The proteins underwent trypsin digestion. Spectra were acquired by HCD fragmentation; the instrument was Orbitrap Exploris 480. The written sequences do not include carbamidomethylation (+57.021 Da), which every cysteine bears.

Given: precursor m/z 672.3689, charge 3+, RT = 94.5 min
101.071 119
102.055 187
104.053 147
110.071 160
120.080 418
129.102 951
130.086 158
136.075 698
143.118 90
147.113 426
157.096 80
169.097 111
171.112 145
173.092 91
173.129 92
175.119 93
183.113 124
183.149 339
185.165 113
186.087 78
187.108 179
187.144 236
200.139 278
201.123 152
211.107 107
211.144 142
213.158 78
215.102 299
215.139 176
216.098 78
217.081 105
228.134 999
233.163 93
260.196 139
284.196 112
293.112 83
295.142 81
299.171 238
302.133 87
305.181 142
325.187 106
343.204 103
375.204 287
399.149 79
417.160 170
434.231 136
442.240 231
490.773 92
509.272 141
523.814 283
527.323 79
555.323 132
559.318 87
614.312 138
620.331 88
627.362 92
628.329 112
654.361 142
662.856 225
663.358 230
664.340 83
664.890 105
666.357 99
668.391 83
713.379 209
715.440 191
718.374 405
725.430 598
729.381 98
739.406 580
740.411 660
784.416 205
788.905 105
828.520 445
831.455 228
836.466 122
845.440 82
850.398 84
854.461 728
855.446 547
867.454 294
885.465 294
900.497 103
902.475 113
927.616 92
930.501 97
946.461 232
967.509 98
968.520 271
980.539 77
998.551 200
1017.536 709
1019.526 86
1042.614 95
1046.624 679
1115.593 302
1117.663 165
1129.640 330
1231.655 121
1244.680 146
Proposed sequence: GVKVDDVATLYEGLIHGTK (90%)
Mods: none; Molecular formula: C90H147N23O29; Monoisotopic mass: 2014.0735 Da; Precursor error: +5.6 ppm; Explained intensity: 35%; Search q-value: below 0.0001; Observed mass: 2014.085 Da; Order taken from the database: G1-V2, K3-D6, G13-L14, G17-T18
Peak identities:
a2: 129.102
y8: 854.461
y9: 1017.536
immonium Y: 136.075
y7: 725.430
y1: 147.113
b9: 885.465
b9-18: 867.454
y4: 442.240
b7: 713.379
b8: 784.416
b10: 998.551
immonium E: 102.055
immonium H: 110.071
y1-17: 130.086
y3: 305.181
y9^2+: 509.272
b6: 614.312
b9-18^2+: 434.231
y5: 555.323
y8-18: 836.466
y11: 1231.655
int(GLI): 284.196
precursor-18^3+: 666.357
b10-18^2+: 490.773
y17^3+: 620.331
b2: 157.096
b10-18: 980.539